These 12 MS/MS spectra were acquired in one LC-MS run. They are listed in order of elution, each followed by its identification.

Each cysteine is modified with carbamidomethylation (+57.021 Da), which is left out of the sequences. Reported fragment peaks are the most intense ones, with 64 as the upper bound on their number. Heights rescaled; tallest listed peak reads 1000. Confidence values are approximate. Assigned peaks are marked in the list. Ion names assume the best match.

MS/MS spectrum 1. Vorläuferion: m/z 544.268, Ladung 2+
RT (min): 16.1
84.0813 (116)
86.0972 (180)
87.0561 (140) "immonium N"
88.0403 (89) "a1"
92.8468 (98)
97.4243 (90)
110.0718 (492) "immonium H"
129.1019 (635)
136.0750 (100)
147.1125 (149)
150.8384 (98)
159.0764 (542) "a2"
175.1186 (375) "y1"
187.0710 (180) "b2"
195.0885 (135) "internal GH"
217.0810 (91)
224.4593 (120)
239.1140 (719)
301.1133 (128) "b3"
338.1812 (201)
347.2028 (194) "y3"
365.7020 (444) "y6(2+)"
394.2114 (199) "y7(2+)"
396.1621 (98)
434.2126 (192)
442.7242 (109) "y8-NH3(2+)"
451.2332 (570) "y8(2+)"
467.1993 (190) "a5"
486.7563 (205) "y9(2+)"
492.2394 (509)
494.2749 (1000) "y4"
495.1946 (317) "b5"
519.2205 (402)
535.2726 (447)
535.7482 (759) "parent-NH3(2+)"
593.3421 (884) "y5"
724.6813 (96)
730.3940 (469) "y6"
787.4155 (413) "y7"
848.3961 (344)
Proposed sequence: DANGHVFATR
Match probability: 99%
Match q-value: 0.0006
Residues whose order the peaks leave open: A8-T9

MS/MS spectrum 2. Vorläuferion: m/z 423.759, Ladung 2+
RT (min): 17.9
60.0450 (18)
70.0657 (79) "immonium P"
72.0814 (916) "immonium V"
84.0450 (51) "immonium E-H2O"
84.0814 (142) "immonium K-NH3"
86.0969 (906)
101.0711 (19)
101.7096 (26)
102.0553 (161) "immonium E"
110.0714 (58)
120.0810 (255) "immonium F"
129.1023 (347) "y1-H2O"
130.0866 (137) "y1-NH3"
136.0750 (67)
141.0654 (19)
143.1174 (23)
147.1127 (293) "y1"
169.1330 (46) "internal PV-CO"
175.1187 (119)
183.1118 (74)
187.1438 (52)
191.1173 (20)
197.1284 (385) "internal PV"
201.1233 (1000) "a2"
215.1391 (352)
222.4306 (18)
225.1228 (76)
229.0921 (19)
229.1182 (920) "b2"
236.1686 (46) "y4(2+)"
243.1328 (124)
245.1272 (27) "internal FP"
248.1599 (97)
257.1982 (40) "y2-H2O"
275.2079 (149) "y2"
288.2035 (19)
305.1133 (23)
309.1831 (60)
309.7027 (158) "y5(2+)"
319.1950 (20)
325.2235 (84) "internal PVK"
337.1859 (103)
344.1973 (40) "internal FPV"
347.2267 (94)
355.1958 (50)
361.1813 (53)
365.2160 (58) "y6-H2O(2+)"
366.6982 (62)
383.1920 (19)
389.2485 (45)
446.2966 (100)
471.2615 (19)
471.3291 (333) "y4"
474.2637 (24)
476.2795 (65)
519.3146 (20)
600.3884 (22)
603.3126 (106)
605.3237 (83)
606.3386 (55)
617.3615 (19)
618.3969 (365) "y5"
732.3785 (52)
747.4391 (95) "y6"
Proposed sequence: VEFPVKK
Match probability: 95%
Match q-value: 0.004
Residues whose order the peaks leave open: P4-V5

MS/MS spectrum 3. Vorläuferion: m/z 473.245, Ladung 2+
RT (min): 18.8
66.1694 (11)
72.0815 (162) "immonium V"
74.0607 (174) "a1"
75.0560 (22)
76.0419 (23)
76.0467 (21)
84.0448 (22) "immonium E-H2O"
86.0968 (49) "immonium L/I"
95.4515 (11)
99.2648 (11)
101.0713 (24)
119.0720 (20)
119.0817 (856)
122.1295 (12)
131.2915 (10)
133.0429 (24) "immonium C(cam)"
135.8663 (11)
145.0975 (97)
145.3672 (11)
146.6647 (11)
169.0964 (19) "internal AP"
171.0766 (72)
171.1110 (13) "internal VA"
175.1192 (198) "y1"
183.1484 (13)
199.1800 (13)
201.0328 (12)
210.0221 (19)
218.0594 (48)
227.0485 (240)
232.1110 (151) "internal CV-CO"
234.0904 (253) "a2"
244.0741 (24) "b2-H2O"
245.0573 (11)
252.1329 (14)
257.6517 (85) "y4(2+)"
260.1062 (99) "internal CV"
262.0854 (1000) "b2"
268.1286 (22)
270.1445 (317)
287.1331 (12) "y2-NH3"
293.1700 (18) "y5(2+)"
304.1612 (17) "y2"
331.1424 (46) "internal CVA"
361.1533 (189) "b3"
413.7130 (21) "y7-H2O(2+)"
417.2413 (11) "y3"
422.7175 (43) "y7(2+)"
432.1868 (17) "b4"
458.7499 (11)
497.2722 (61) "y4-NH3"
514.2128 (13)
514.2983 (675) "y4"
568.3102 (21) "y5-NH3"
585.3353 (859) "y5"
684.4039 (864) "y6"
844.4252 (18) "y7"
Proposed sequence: TCVAPIER
Match probability: 99%
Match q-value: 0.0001
Residues whose order the peaks leave open: none

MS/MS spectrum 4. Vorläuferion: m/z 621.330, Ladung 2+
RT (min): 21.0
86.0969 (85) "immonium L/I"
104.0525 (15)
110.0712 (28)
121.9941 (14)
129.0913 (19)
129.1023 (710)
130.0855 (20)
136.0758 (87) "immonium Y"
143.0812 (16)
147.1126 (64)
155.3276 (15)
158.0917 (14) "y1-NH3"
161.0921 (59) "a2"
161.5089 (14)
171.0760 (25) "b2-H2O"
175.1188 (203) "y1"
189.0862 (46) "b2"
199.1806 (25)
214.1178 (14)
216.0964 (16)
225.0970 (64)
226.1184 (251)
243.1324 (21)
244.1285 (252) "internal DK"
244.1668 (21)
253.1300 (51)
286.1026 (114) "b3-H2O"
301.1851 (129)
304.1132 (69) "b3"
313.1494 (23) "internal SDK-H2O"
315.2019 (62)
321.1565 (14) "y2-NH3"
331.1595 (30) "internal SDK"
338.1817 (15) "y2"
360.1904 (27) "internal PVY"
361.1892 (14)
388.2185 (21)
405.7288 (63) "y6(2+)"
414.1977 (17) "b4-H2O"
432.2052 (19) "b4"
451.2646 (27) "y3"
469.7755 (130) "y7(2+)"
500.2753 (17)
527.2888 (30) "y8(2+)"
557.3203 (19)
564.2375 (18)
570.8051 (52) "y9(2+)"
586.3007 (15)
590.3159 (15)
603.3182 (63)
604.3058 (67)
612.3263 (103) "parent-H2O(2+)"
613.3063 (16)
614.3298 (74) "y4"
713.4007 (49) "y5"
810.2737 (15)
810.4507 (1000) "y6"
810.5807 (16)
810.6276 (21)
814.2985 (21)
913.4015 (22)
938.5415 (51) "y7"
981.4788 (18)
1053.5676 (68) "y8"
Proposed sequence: TSDKPVYLYR
Match probability: 99%
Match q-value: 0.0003
Residues whose order the peaks leave open: none

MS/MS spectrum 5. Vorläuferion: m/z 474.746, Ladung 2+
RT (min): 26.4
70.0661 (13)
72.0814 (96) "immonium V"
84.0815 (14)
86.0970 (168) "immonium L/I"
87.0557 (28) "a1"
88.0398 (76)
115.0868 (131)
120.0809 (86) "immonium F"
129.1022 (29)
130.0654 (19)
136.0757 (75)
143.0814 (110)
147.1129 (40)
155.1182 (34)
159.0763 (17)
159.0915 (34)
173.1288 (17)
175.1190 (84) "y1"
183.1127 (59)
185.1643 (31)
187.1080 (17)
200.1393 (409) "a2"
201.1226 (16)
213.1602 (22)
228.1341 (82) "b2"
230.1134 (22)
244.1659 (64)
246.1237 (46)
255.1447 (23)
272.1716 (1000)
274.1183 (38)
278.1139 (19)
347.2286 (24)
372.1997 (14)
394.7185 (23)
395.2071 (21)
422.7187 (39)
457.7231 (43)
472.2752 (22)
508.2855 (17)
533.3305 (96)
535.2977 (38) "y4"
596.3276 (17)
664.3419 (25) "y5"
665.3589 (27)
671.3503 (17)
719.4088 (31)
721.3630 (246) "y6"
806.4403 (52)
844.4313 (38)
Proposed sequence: NLGENFVR
Match probability: 90%
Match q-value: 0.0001
Residues whose order the peaks leave open: N1-L2, N5-V7

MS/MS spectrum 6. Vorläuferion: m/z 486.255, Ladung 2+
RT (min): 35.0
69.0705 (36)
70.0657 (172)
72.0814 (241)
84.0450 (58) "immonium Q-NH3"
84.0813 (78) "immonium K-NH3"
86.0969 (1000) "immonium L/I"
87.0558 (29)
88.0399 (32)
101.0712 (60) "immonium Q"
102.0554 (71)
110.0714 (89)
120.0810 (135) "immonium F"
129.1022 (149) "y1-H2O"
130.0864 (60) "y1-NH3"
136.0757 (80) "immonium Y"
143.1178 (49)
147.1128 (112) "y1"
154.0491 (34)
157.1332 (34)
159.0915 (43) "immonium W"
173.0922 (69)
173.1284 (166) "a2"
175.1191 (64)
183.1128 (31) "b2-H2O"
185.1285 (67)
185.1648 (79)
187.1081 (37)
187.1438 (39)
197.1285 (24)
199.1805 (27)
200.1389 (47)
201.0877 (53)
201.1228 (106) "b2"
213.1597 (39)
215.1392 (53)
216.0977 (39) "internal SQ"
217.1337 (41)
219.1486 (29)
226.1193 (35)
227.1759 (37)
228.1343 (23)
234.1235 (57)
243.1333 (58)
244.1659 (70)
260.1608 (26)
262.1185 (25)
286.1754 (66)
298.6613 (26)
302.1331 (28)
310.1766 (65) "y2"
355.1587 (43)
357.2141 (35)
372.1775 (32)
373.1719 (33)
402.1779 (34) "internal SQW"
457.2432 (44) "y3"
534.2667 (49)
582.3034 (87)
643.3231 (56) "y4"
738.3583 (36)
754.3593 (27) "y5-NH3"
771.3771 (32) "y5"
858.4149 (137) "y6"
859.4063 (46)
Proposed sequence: ISQWFYK
Match probability: 99%
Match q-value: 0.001
Residues whose order the peaks leave open: none

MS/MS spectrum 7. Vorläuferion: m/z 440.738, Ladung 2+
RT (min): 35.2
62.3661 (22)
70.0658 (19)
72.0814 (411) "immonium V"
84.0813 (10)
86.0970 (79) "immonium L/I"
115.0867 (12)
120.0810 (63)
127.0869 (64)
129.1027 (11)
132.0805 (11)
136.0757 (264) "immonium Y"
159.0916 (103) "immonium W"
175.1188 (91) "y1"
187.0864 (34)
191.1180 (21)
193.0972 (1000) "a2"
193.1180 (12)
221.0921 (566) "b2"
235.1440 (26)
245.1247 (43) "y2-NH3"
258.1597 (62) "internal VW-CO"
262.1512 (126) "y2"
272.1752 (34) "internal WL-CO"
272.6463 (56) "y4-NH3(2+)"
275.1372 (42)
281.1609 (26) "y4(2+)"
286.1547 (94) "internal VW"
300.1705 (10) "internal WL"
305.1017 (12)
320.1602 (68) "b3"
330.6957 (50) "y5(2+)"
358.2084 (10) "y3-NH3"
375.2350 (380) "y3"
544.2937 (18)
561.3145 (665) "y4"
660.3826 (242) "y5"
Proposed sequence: GYVWLSR
Match probability: 95%
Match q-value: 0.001
Residues whose order the peaks leave open: G1-Y2

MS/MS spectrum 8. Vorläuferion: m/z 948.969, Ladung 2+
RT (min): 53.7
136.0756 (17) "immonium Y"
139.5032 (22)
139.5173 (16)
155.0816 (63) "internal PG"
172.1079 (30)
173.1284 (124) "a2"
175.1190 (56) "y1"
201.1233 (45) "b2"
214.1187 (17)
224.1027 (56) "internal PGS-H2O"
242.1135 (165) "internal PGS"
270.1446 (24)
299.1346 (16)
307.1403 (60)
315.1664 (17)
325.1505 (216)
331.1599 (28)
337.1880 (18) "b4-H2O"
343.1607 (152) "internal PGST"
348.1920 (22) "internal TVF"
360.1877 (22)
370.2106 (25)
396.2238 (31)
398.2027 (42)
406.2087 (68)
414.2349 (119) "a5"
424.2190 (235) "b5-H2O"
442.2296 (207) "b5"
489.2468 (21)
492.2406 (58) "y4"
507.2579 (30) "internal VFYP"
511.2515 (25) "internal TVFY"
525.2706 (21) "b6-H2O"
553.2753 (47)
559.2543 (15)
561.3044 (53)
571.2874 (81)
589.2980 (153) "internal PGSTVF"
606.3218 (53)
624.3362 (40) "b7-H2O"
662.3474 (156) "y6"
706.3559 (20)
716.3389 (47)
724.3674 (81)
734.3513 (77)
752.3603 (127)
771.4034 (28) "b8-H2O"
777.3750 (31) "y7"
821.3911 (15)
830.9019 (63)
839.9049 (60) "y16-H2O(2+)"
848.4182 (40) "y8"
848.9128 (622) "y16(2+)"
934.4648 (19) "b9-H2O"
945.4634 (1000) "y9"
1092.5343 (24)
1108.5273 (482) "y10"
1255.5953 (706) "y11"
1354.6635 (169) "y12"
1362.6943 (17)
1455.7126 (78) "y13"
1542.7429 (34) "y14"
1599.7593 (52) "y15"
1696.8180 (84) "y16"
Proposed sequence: SIPGSTVFYPADAVSTER
Match probability: 99%
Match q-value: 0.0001
Residues whose order the peaks leave open: S1-I2, A13-V14, S15-E17

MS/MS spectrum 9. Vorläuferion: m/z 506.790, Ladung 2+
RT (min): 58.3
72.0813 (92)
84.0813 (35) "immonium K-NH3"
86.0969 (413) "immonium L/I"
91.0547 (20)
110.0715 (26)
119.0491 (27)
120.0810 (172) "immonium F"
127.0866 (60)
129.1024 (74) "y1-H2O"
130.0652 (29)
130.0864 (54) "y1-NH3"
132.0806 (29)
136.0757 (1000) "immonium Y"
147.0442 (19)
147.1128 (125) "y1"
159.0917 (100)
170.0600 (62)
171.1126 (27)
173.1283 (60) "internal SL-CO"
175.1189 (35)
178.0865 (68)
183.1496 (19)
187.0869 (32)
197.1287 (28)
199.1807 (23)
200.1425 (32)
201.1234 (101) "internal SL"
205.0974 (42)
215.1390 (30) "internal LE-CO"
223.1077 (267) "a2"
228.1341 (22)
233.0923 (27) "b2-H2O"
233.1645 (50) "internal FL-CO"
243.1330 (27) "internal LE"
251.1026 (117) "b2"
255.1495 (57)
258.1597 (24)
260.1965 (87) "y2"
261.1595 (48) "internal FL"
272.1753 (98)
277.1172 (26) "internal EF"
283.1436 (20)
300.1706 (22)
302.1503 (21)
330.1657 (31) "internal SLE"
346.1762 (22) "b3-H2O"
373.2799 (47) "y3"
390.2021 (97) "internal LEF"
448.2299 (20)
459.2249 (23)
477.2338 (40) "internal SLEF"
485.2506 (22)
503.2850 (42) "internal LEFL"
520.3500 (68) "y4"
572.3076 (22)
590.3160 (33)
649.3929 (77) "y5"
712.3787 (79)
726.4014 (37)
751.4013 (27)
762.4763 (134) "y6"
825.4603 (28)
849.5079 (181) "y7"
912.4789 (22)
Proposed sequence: YSLEFLIK
Match probability: 99%
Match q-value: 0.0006
Residues whose order the peaks leave open: none

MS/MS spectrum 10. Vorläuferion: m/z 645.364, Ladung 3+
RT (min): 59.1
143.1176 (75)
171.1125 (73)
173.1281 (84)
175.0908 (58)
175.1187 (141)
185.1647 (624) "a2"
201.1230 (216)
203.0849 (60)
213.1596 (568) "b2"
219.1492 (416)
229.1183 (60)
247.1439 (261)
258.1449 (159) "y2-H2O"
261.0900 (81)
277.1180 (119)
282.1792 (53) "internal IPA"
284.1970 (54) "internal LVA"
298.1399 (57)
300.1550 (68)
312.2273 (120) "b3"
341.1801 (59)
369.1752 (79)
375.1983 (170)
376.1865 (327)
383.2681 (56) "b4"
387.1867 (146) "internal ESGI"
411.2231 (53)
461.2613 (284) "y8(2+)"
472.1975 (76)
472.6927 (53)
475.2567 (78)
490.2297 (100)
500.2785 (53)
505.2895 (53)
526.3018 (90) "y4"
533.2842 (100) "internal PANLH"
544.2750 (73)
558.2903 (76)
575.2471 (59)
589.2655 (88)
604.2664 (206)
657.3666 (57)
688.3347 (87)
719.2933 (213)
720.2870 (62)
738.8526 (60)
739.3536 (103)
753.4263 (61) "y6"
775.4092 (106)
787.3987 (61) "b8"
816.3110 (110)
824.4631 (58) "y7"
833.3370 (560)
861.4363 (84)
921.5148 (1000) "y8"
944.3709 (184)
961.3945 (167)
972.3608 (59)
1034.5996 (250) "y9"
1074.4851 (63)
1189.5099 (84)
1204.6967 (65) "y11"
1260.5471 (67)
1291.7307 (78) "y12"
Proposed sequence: VLVAMESGIIPANLHLEK
Match probability: 99%
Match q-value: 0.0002
Residues whose order the peaks leave open: V1-L2, M5-E6, N13-L14, H15-K18
Probable co-eluting peptide: VFEVSLADLQNDNDAER/3 at m/z 645.64, with 175.1187 is y1, 247.1439 is b2, 375.1983 is y3, 376.1865 is b3, 475.2567 is b4, 604.2664 is y5, 719.2933 is y6, 833.3370 is y7, 861.4363 is b8, 961.3945 is y8, 1074.4851 is y9, 1189.5099 is y10, 1260.5471 is y11

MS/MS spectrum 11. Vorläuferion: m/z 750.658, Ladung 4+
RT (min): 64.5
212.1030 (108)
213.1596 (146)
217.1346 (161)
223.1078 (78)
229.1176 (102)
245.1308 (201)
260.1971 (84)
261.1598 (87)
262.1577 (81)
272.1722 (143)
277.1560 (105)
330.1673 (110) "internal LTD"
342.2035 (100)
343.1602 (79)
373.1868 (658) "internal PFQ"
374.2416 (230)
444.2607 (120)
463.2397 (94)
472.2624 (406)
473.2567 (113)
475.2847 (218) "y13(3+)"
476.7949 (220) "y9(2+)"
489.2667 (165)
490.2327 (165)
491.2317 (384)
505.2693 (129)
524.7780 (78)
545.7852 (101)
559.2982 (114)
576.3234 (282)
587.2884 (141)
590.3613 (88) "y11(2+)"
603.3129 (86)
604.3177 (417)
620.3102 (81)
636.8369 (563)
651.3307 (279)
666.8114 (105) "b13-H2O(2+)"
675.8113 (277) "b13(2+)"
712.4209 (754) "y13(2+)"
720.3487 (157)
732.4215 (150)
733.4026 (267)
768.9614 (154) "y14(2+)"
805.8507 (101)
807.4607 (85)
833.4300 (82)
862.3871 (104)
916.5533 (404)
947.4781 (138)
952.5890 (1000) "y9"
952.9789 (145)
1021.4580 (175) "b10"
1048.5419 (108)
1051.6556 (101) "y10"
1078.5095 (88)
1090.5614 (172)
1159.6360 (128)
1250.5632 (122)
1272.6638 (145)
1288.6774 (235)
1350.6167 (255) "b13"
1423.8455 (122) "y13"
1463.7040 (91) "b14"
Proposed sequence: AAQEASDKGYLTDIIPFQVPGVVKPVEK
Match probability: 90%
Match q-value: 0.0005
Residues whose order the peaks leave open: A1-Y10, L11-D13, P16-F17, P20-K28
Probable co-eluting peptide: IVENEPALVEFLK/2 at m/z 750.92, with 213.1596 is b2, 260.1971 is y2, 342.2035 is b3, 916.5533 is y8, 1159.6360 is y10, 1288.6774 is y11

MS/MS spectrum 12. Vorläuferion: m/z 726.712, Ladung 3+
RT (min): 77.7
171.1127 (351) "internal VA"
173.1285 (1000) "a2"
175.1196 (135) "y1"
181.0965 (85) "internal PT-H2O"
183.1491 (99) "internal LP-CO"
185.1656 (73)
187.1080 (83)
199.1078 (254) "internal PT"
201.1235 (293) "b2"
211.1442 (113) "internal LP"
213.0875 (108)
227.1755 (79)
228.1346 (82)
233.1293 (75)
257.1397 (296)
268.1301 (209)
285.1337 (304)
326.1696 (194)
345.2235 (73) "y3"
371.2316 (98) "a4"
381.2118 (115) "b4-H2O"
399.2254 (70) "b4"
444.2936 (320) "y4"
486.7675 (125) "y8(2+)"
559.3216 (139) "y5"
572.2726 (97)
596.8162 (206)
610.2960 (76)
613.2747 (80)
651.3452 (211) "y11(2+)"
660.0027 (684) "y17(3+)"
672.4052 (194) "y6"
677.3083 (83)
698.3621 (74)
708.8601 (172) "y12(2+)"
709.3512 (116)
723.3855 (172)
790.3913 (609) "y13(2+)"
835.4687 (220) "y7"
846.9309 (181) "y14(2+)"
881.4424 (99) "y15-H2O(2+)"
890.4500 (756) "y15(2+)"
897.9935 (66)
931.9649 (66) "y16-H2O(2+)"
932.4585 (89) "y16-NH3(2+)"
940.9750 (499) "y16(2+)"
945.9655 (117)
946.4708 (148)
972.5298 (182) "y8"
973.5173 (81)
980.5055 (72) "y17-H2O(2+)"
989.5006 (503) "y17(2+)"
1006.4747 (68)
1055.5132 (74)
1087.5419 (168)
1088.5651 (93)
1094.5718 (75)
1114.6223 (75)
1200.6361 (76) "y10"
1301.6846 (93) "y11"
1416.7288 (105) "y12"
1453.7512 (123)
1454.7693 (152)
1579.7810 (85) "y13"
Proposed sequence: SLPTSIYDTLDHYIDVAVR
Match probability: 90%
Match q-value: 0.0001
Residues whose order the peaks leave open: S1-L2, L10-D11, A17-V18

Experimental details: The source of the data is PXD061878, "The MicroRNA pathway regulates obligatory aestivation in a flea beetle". The material is from Psylliodes chrysocephalus. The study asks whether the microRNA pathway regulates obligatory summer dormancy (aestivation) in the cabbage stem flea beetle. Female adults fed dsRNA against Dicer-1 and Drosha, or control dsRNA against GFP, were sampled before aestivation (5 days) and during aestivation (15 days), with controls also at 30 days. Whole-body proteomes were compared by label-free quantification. Sample details: material: whole body, adult females (pool of 4). The proteins had been digested by trypsin. Instrument and fragmentation method: Q Exactive, HCD.